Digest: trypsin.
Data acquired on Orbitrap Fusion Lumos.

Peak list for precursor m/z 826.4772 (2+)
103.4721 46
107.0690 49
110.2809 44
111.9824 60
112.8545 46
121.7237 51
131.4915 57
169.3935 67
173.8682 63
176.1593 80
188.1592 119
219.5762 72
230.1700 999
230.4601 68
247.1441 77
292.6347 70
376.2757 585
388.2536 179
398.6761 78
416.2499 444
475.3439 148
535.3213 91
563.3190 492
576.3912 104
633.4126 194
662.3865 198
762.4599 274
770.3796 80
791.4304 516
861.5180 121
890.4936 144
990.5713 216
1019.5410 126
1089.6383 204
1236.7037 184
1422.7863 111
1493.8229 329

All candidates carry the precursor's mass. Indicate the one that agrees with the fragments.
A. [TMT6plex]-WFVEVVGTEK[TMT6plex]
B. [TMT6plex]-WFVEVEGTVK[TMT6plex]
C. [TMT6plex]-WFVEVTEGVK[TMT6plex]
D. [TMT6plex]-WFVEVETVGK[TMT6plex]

The answer is B, [TMT6plex]-WFVEVEGTVK[TMT6plex]. b and y ions matched: 11 for A, 15 for B, 12 for C and 13 for D.

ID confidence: 0.99
Peak annotations: intact tag (230.1700), y1 (376.2757), b4 (791.4304), b2 (563.3190), b1 (416.2499), y5 (762.4599), y7 (990.5713), y8 (1089.6383), b3 (662.3865), y4 (633.4126), y9 (1236.7037), a1 (388.2536), y2 (475.3439), b5 (890.4936), b6 (1019.5410), y6 (861.5180), y3 (576.3912), a2 (535.3213), int FV (247.1441)